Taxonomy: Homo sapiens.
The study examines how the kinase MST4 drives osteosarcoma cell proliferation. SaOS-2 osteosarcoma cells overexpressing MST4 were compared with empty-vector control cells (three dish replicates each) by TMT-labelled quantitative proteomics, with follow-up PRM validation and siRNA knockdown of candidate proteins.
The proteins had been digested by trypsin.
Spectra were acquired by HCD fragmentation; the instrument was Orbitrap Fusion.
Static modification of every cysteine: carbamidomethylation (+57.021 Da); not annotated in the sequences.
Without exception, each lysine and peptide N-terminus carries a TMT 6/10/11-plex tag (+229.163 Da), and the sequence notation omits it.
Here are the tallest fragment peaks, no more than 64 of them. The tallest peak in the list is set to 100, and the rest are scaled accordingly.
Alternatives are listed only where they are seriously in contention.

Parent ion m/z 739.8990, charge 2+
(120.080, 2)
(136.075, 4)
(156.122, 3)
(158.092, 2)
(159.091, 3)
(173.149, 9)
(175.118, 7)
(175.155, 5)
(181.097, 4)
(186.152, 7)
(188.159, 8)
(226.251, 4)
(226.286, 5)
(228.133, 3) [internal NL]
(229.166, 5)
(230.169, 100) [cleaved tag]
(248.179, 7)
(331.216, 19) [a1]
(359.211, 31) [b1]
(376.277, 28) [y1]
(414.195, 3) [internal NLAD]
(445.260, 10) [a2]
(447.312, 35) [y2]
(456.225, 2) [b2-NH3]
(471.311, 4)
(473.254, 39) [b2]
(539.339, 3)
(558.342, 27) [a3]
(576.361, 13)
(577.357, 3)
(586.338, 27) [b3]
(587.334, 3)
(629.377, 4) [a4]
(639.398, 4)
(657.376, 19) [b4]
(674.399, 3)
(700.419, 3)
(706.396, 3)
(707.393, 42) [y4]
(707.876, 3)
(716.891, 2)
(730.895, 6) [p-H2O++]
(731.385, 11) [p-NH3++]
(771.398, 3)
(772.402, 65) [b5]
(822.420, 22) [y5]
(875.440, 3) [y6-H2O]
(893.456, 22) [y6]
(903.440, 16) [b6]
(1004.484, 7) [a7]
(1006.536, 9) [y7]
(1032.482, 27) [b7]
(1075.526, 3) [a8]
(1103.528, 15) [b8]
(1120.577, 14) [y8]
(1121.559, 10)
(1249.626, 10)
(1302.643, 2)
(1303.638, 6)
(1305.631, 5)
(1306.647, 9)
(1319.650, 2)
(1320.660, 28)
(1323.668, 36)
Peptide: ENLADMEAK (almost certain, 99%)
Modifications: only the fixed ones
Molecular formula: C57[13C]8H109N13[15N]2O21S
Monoisotopic mass: 1477.7852 Da
Intensity explained: 73%
Backbone bonds with an ion: 8 of 8
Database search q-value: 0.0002
Stretches of unproven order: none